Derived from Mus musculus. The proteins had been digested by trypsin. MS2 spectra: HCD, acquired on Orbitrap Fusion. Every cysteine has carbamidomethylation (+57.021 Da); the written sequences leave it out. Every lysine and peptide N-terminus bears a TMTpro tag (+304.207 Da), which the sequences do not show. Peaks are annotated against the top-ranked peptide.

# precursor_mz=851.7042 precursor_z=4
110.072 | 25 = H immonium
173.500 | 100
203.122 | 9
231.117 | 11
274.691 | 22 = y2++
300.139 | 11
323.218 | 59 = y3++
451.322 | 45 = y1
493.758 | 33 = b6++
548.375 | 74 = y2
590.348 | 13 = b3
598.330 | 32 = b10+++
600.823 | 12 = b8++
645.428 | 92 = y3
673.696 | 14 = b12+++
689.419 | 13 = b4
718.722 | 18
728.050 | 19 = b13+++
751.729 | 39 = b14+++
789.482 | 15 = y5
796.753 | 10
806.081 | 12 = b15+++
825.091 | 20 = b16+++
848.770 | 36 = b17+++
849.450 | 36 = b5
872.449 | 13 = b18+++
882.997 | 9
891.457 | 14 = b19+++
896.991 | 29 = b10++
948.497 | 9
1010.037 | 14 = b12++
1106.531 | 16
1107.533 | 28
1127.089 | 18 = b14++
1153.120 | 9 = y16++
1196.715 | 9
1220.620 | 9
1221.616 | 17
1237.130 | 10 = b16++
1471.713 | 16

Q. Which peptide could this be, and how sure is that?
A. VGEVCHITCKPEYAYGAAGSPPK (99%)

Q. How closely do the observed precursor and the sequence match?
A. The mass error is -0.3 ppm, as the calculated m/z is 851.7044.